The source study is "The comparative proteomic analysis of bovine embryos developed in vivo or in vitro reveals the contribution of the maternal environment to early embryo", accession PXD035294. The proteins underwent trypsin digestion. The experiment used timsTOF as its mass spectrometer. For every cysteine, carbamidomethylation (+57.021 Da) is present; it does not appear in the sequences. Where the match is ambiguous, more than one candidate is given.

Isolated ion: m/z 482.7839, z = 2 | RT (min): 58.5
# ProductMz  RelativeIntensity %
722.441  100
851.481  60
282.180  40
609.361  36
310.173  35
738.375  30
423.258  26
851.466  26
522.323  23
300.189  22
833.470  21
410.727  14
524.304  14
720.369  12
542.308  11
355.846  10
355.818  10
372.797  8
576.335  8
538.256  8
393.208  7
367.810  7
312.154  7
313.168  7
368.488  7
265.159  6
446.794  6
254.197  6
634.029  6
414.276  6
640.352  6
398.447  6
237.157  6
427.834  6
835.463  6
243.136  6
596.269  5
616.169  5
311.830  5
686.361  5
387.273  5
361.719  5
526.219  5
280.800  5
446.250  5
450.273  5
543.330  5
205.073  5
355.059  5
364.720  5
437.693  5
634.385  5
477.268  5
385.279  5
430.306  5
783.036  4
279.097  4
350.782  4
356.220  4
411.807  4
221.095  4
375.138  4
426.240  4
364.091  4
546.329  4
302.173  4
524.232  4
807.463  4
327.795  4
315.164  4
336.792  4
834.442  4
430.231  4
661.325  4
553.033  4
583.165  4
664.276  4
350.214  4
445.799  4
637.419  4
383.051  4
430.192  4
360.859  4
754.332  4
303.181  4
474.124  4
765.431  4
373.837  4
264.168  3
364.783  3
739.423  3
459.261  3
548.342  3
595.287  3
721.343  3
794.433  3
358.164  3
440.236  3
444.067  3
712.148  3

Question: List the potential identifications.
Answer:
1. LELSVLYK (confidence 90%)

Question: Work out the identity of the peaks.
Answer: 243.136 = b2 | 282.180 = int(LSV-H2O) | 300.189 = int(LSV) | 310.173 = y2 | 356.220 = b3 | 361.719 = y6++ | 423.258 = y3 | 426.240 = y7++ | 522.323 = y4 | 524.304 = b5-H2O | 542.308 = b5 | 609.361 = y5 | 722.441 = y6 | 833.470 = y7-H2O | 834.442 = y7-NH3 | 851.481 = y7

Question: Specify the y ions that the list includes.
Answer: y2, y3, y4, y5, y6 and y7.

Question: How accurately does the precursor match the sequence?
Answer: Calculated m/z: 482.7893; error: -11.2 ppm.

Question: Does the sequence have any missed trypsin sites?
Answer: Zero missed sites.